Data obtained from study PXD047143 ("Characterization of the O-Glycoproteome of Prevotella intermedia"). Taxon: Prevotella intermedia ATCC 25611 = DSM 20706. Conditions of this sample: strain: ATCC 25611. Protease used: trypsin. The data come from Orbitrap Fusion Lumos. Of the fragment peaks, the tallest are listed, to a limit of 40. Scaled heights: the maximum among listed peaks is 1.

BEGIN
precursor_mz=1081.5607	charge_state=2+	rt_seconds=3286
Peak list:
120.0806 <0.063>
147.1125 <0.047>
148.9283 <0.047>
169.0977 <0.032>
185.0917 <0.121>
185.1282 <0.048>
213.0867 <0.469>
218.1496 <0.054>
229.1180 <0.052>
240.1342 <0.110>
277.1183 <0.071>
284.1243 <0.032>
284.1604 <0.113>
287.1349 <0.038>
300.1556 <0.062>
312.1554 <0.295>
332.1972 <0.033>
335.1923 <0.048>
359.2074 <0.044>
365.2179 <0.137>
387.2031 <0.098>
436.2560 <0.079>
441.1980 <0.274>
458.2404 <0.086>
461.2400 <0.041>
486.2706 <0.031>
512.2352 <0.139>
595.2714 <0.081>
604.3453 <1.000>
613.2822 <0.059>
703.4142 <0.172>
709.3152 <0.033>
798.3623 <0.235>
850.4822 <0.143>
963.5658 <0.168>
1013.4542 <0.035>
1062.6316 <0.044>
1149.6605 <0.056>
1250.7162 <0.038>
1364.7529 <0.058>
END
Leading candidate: [Delta:H(2)C(2)]-DAVEATNANTSVIFVPAAFAK 90%
Mass error: +0.6 ppm
Explained intensity: 92%
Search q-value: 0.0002
Protein: Succinate--CoA ligase [ADP-forming] subunit alpha (sucD, A0A0H5B3L8)
Protein positions: 59-79
Taxon: Prevotella intermedia
Order not shown by the fragments: D1-A2, N7-A8, P16-A17
Peak annotations: 120.0806 is immonium F, 147.1125 is y1, 169.0977 is int PA, 185.0917 is a2, 213.0867 is b2, 218.1496 is y2, 229.1180 is int VE, 240.1342 is int PAA, 284.1604 is a3, 287.1349 is int ATN, 300.1556 is int AVE, 312.1554 is b3, 365.2179 is y3, 387.2031 is int PAAF, 436.2560 is y4, 441.1980 is b4, 458.2404 is int PAAFA, 512.2352 is b5, 595.2714 is b6-18, 604.3453 is y6, 613.2822 is b6, 703.4142 is y7, 709.3152 is b7-18, 798.3623 is b8, 850.4822 is y8, 963.5658 is y9, 1013.4542 is b10, 1062.6316 is y10, 1149.6605 is y11, 1250.7162 is y12, 1364.7529 is y13